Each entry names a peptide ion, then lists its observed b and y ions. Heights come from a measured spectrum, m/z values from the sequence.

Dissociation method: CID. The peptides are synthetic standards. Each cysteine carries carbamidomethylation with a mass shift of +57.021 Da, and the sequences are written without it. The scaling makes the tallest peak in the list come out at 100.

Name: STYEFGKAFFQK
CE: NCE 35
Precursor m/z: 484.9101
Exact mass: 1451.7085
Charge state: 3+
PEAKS
1) (147.113 1) [y1]
2) (189.087 9) [b2]
3) (275.171 1) [y2]
4) (285.158 1) [y4 2+]
5) (320.676 1) [y5 2+]
6) (352.150 1) [b3]
7) (384.724 1) [y6 2+]
8) (407.193 1) [b7 2+]
9) (413.235 2) [y7 2+]
10) (422.240 6) [y3]
11) (442.711 1) [b8 2+]
12) (486.769 2) [y8 2+]
13) (516.245 1) [b9 2+]
14) (551.290 12) [y9 2+]
15) (569.308 2) [y4]
16) (589.779 1) [b10 2+]
17) (628.261 1) [b5]
18) (632.822 100) [y10 2+]
19) (640.345 2) [y5]
20) (653.809 1) [b11 2+]
21) (683.346 5) [y11 2+]
22) (685.283 1) [b6]
23) (768.440 1) [y6]
24) (813.378 1) [b7]
25) (825.462 1) [y7]
26) (884.415 1) [b8]
27) (972.530 1) [y8]
28) (1031.483 1) [b9]
29) (1178.552 1) [b10]
END

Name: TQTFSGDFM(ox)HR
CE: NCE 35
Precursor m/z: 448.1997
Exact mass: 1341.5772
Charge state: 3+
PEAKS
1) (156.593 1) [y2 2+]
2) (175.119 1) [y1]
3) (230.110 15) [y3 2+]
4) (230.114 15) [b2]
5) (303.644 9) [y4 2+]
6) (312.178 1) [y2]
7) (331.161 2) [b3]
8) (361.158 1) [y5 2+]
9) (389.669 2) [y6 2+]
10) (433.185 7) [y7 2+]
11) (459.213 1) [y3]
12) (478.230 1) [b4]
13) (506.719 17) [y8 2+]
14) (557.243 100) [y9 2+]
15) (565.262 1) [b5]
16) (606.282 1) [y4]
17) (621.272 2) [y10 2+]
18) (622.283 1) [b6]
19) (721.309 1) [y5]
20) (737.310 1) [b7]
21) (778.330 1) [y6]
22) (865.362 2) [y7]
23) (884.378 1) [b8]
24) (1012.431 1) [y8]
END

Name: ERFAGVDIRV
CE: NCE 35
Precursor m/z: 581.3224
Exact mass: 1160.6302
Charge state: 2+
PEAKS
1) (274.187 1) [y2]
2) (281.143 1) [b5 2+]
3) (286.151 1) [b2]
4) (330.677 1) [b6 2+]
5) (365.216 1) [y7 2+]
6) (387.271 92) [y3]
7) (388.190 15) [b7 2+]
8) (433.219 1) [b3]
9) (438.751 1) [y8 2+]
10) (444.732 1) [b8 2+]
11) (502.298 1) [y4]
12) (504.257 1) [b4]
13) (516.801 16) [y9 2+]
14) (522.783 8) [b9 2+]
15) (561.278 1) [b5]
16) (601.367 1) [y5]
17) (658.388 2) [y6]
18) (660.346 1) [b6]
19) (729.425 1) [y7]
20) (775.373 100) [b7]
21) (876.494 3) [y8]
22) (888.457 1) [b8]
23) (1044.558 1) [b9]
END

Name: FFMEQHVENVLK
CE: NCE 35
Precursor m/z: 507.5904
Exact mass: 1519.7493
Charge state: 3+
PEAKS
1) (147.113 1) [y1]
2) (180.136 1) [y3 2+]
3) (237.158 1) [y4 2+]
4) (260.197 1) [y2]
5) (295.144 26) [b2]
6) (351.213 1) [y6 2+]
7) (359.265 1) [y3]
8) (410.676 2) [b6 2+]
9) (419.743 2) [y7 2+]
10) (426.185 1) [b3]
11) (473.308 1) [y4]
12) (483.772 5) [y8 2+]
13) (524.732 1) [b8 2+]
14) (548.293 9) [y9 2+]
15) (555.227 2) [b4]
16) (581.753 1) [b9 2+]
17) (602.351 3) [y5]
18) (613.814 100) [y10 2+]
19) (631.287 1) [b10 2+]
20) (683.286 1) [b5]
21) (687.348 55) [y11 2+]
22) (687.829 55) [b11 2+]
23) (701.419 3) [y6]
24) (820.345 1) [b6]
25) (838.478 2) [y7]
26) (919.413 1) [b7]
27) (966.537 1) [y8]
28) (1048.456 1) [b8]
29) (1095.579 1) [y9]
30) (1162.499 1) [b9]
31) (1261.567 1) [b10]
END

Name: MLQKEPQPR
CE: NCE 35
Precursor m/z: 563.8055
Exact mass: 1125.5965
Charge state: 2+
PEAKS
1) (175.119 1) [y1]
2) (245.132 7) [b2]
3) (249.145 1) [y4 2+]
4) (251.146 1) [b4 2+]
5) (272.172 7) [y2]
6) (313.666 1) [y5 2+]
7) (315.668 1) [b5 2+]
8) (364.194 1) [b6 2+]
9) (373.190 14) [b3]
10) (377.714 2) [y6 2+]
11) (400.230 1) [y3]
12) (428.223 1) [b7 2+]
13) (441.743 11) [y7 2+]
14) (497.283 100) [y4]
15) (498.285 38) [y8 2+]
16) (501.285 9) [b4]
17) (626.326 55) [y5]
18) (630.328 33) [b5]
19) (727.381 1) [b6]
20) (754.421 48) [y6]
21) (855.439 5) [b7]
22) (882.479 18) [y7]
23) (952.492 1) [b8]
24) (995.563 2) [y8]
END

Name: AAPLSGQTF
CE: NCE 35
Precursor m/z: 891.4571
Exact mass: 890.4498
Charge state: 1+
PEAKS
1) (267.134 1) [y2]
2) (353.218 1) [b4]
3) (395.193 1) [y3]
4) (440.250 2) [b5]
5) (452.214 1) [y4]
6) (497.272 2) [b6]
7) (539.246 5) [y5]
8) (625.330 14) [b7]
9) (652.330 1) [y6]
10) (726.378 19) [b8]
11) (749.383 100) [y7]
12) (820.420 1) [y8]
END

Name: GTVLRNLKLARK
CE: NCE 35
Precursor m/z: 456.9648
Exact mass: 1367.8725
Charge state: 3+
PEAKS
1) (147.113 1) [y1]
2) (152.111 1) [y2 2+]
3) (159.076 7) [b2]
4) (244.171 5) [y4 2+]
5) (258.145 3) [b3]
6) (264.169 2) [b5 2+]
7) (303.214 5) [y2]
8) (308.219 7) [y5 2+]
9) (321.190 3) [b6 2+]
10) (364.761 8) [y6 2+]
11) (371.229 15) [b4]
12) (374.251 27) [y3]
13) (377.732 2) [b7 2+]
14) (421.782 7) [y7 2+]
15) (441.780 4) [b8 2+]
16) (487.335 100) [y4]
17) (498.322 24) [b9 2+]
18) (499.833 19) [y8 2+]
19) (527.330 7) [b5]
20) (533.840 5) [b10 2+]
21) (556.375 60) [y9 2+]
22) (605.909 80) [y10 2+]
23) (611.891 15) [b11 2+]
24) (615.430 16) [y5]
25) (641.373 9) [b6]
26) (656.433 1) [y11 2+]
27) (728.514 1) [y6]
28) (754.457 34) [b7]
29) (842.557 1) [y7]
30) (882.552 5) [b8]
31) (1066.673 1) [b10]
END

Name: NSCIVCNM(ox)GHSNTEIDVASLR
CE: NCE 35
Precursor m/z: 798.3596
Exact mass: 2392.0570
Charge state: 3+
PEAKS
1) (273.174 1) [y5 2+]
2) (288.203 1) [y2]
3) (362.113 10) [b3]
4) (375.235 3) [y3]
5) (387.229 1) [y7 2+]
6) (446.272 6) [y4]
7) (451.751 1) [y8 2+]
8) (475.197 7) [b4]
9) (502.275 1) [y9 2+]
10) (545.341 7) [y5]
11) (559.296 1) [y10 2+]
12) (574.265 5) [b5]
13) (595.231 2) [b10 2+]
14) (638.747 1) [b11 2+]
15) (660.367 15) [y6]
16) (671.341 2) [y12 2+]
17) (695.768 3) [b12 2+]
18) (699.852 6) [y13 2+]
19) (734.296 4) [b6]
20) (746.292 3) [b13 2+]
21) (773.370 17) [y14 2+]
22) (773.452 17) [y7]
23) (810.814 1) [b14 2+]
24) (830.391 18) [y15 2+]
25) (848.339 1) [b7]
26) (867.356 5) [b15 2+]
27) (902.494 14) [y8]
28) (910.407 68) [y16 2+]
29) (924.869 3) [b16 2+]
30) (959.941 100) [y17 2+]
31) (974.403 4) [b17 2+]
32) (995.374 3) [b8]
33) (1003.542 7) [y9]
34) (1009.922 2) [b18 2+]
35) (1016.483 46) [y18 2+]
36) (1052.396 1) [b9]
37) (1053.438 2) [b19 2+]
38) (1096.498 34) [y19 2+]
39) (1109.980 1) [b20 2+]
40) (1117.585 1) [y10]
41) (1140.014 1) [y20 2+]
42) (1189.455 1) [b10]
43) (1204.617 2) [y11]
44) (1276.487 1) [b11]
45) (1341.676 1) [y12]
46) (1390.530 1) [b12]
47) (1398.697 1) [y13]
48) (1491.577 1) [b13]
49) (1545.733 1) [y14]
50) (1620.620 1) [b14]
51) (1918.875 1) [y17]
END

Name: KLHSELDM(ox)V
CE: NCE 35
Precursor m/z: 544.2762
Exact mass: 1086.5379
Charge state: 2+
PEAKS
1) (242.186 10) [b2]
2) (265.122 13) [y2]
3) (298.164 1) [b5 2+]
4) (379.245 18) [b3]
5) (380.149 11) [y3]
6) (412.219 5) [b7 2+]
7) (423.687 1) [y7 2+]
8) (466.277 5) [b4]
9) (480.229 4) [y8 2+]
10) (485.737 100) [b8 2+]
11) (493.233 11) [y4]
12) (595.320 7) [b5]
13) (622.275 3) [y5]
14) (708.404 16) [b6]
15) (709.307 20) [y6]
16) (823.431 28) [b7]
17) (846.366 51) [y7]
18) (959.450 27) [y8]
19) (970.466 6) [b8]
END

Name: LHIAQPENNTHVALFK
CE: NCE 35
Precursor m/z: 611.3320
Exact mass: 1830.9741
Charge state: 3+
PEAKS
1) (204.136 1) [y3 2+]
2) (251.150 52) [b2]
3) (282.169 1) [b5 2+]
4) (294.181 5) [y2]
5) (330.695 1) [b6 2+]
6) (357.719 2) [y6 2+]
7) (364.234 34) [b3]
8) (395.216 1) [b7 2+]
9) (407.265 3) [y3]
10) (408.242 3) [y7 2+]
11) (435.271 7) [b4]
12) (452.238 2) [b8 2+]
13) (465.264 1) [y8 2+]
14) (478.302 7) [y4]
15) (509.259 1) [b9 2+]
16) (522.285 9) [y9 2+]
17) (559.783 2) [b10 2+]
18) (563.330 23) [b5]
19) (577.371 9) [y5]
20) (586.807 1) [y10 2+]
21) (628.313 3) [b11 2+]
22) (635.333 55) [y11 2+]
23) (660.383 1) [b6]
24) (677.847 3) [b12 2+]
25) (699.362 10) [y12 2+]
26) (713.365 7) [b13 2+]
27) (714.430 11) [y6]
28) (734.881 78) [y13 2+]
29) (769.907 17) [b14 2+]
30) (789.425 5) [b7]
31) (791.423 100) [y14 2+]
32) (815.477 5) [y7]
33) (859.952 2) [y15 2+]
34) (903.468 1) [b8]
35) (929.520 4) [y8]
36) (1017.511 1) [b9]
37) (1043.563 7) [y9]
38) (1118.559 1) [b10]
39) (1172.606 1) [y10]
40) (1255.618 1) [b11]
41) (1269.659 18) [y11]
42) (1354.686 1) [b12]
43) (1397.717 1) [y12]
44) (1425.723 1) [b13]
45) (1468.754 1) [y13]
46) (1538.807 1) [b14]
END

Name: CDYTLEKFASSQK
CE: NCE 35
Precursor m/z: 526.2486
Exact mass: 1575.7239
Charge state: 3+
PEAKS
1) (225.121 3) [y4 2+]
2) (275.171 2) [y2]
3) (276.065 12) [b2]
4) (334.174 5) [y6 2+]
5) (362.203 5) [y3]
6) (398.222 14) [y7 2+]
7) (439.128 10) [b3]
8) (449.235 23) [y4]
9) (462.743 10) [y8 2+]
10) (519.285 18) [y9 2+]
11) (520.273 100) [y5]
12) (529.237 1) [b8 2+]
13) (540.176 3) [b4]
14) (569.809 26) [y10 2+]
15) (608.271 5) [b10 2+]
16) (651.340 78) [y11 2+]
17) (651.787 78) [b11 2+]
18) (653.260 5) [b5]
19) (667.341 31) [y6]
20) (708.854 21) [y12 2+]
21) (715.816 9) [b12 2+]
22) (782.303 7) [b6]
23) (795.436 5) [y7]
24) (910.398 2) [b7]
25) (924.479 4) [y8]
26) (1037.563 1) [y9]
27) (1057.466 1) [b8]
28) (1128.503 1) [b9]
29) (1138.610 1) [y10]
30) (1215.535 1) [b10]
31) (1302.567 1) [b11]
END

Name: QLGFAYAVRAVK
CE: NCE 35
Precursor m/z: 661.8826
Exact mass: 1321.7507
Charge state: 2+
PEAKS
1) (242.150 12) [b2]
2) (246.181 3) [y2]
3) (299.171 12) [b3]
4) (317.218 8) [y3]
5) (322.216 1) [y6 2+]
6) (439.266 10) [y8 2+]
7) (446.240 10) [b4]
8) (473.319 37) [y4]
9) (503.777 3) [b9 2+]
10) (517.277 14) [b5]
11) (539.296 25) [b10 2+]
12) (541.311 46) [y10 2+]
13) (572.388 33) [y5]
14) (588.830 49) [b11 2+]
15) (597.853 29) [y11 2+]
16) (643.425 100) [y6]
17) (680.340 7) [b6]
18) (751.377 6) [b7]
19) (806.488 92) [y7]
20) (850.446 7) [b8]
21) (877.525 83) [y8]
22) (1006.547 8) [b9]
23) (1024.594 18) [y9]
24) (1077.584 11) [b10]
25) (1081.615 81) [y10]
26) (1176.652 42) [b11]
27) (1194.699 8) [y11]
END